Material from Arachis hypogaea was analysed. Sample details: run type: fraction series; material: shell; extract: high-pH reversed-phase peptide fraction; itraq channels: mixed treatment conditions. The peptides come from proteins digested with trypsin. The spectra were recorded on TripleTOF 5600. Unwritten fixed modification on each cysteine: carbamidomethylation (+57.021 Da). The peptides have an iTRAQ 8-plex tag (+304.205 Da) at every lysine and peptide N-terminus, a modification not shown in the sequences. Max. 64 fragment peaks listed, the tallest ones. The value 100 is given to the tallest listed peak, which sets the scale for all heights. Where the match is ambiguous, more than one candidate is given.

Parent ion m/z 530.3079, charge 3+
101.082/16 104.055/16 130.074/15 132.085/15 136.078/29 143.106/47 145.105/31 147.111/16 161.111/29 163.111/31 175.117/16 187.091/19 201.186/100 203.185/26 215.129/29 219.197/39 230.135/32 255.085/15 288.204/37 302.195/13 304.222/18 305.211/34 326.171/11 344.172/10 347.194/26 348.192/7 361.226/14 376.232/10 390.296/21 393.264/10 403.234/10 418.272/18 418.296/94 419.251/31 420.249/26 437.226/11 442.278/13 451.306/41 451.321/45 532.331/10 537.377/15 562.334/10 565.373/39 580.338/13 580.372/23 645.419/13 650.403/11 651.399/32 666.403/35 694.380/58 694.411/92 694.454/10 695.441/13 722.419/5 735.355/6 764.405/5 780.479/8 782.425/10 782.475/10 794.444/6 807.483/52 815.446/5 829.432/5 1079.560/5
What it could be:
1. LFEIMAEK (confidence 0.99)
Elemental formula: C59[13C]14H121N15[15N]2O19S | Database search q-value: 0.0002
Fragment ions: b1 (418.296), b3 (694.411), b4 (807.483), y1 (451.321), b2 (565.373), a3 (666.403), cleaved tag (305.211), y3 (651.399), y2 (580.372), a1 (390.296), immonium M (104.055), a2 (537.377), y4 (782.425)